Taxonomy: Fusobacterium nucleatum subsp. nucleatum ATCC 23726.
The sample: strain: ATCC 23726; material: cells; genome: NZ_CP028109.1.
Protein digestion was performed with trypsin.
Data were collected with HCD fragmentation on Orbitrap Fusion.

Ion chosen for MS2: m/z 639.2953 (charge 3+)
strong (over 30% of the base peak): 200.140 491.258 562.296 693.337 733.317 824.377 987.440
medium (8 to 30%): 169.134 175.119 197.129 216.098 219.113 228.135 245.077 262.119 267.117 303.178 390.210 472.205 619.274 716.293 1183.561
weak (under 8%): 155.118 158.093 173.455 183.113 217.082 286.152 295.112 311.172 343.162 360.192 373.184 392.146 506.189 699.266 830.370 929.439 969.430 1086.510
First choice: NLDEFNPVYMMATSGAR, 0.99
Explained intensity: 95%
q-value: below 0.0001
Observed mass: 1914.864 Da
Order not fixed by the main ion series: N1-L2, G15-A16
Fragment assignments:
y1-NH3	158.09
internal PV-CO	169.13
y1	175.12
internal PV	197.13
a2	200.14
internal SGA	216.10
internal DE-CO	217.08
b2	228.14
internal DE	245.08
internal FN	262.12
internal YM-CO	267.12
y3-NH3	286.15
internal YM	295.11
y3	303.18
internal NPV	311.17
b3	343.16
internal PVY	360.19
y4-NH3	373.18
y4	390.21
internal DEF	392.15
b4	472.21
y5	491.26
internal DEFN	506.19
y6	562.30
b5	619.27
y7	693.34
b6-NH3	716.29
b6	733.32
y8	824.38
b7	830.37
b8	929.44
y9-H2O	969.43
y9	987.44
y10	1086.51
y11	1183.56